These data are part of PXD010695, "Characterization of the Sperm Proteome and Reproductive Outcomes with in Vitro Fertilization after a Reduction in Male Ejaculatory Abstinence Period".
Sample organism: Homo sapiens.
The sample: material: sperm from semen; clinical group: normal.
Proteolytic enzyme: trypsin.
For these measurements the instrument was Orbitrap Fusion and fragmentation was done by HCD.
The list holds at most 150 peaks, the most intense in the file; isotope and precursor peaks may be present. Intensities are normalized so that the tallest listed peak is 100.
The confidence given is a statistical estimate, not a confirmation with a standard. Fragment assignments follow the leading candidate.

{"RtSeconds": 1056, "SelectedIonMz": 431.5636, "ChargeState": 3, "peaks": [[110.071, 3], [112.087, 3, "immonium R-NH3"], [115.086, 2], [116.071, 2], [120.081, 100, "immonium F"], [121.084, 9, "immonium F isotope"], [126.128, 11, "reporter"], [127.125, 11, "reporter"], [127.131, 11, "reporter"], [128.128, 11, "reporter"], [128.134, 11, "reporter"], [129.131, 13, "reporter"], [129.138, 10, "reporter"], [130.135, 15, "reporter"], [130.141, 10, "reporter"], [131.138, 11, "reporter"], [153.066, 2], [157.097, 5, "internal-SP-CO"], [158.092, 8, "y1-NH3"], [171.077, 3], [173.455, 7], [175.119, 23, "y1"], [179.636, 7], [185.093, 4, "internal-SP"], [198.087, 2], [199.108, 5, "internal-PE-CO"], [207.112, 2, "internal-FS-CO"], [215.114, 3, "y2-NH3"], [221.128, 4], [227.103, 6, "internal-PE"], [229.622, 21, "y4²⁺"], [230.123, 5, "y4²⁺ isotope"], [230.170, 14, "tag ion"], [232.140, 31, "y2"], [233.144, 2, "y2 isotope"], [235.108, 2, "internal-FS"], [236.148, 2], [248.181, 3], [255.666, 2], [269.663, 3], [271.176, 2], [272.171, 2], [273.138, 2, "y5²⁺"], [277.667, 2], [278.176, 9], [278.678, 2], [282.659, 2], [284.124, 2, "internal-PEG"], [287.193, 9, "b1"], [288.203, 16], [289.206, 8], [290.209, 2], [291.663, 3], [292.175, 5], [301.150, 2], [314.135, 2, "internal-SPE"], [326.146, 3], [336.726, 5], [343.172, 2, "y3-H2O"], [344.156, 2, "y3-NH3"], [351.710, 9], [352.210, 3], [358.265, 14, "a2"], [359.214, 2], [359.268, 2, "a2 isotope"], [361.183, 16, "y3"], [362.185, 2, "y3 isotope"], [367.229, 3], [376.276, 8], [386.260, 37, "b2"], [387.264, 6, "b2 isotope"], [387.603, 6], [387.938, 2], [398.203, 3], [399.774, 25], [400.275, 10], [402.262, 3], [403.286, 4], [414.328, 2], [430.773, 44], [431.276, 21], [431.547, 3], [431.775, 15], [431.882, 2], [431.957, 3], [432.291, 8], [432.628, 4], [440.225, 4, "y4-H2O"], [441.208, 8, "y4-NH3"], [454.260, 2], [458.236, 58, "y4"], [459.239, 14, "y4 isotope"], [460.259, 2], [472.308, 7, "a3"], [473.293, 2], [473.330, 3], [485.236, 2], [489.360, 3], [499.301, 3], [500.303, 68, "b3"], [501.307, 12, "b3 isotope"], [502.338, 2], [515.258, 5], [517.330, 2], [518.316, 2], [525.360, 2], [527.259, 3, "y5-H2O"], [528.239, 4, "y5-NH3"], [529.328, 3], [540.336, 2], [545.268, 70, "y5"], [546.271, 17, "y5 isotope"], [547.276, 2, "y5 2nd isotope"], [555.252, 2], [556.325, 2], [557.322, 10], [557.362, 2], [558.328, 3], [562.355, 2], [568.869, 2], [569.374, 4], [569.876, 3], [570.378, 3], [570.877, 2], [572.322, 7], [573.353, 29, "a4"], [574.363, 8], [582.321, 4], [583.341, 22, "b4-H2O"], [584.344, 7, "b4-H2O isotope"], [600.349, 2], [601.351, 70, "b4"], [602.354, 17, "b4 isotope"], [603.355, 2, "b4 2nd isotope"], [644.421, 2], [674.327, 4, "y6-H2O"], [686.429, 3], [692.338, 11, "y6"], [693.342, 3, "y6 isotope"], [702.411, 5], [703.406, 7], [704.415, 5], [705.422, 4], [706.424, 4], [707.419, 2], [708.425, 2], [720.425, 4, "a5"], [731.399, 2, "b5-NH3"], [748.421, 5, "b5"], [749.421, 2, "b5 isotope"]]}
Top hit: (tmt)-GVNTFSPEGR
Posterior probability: 99%
Mods: a TMT 6/10/11-plex tag on the N-terminus | Molecular formula: C53[13C]4H90N15[15N]O18 | Cleavages seen: 9 of 9 | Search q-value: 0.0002 | Protein's organism: Homo sapiens | Precursor neutral mass: 1291.669 Da | Residues the ladder does not order: none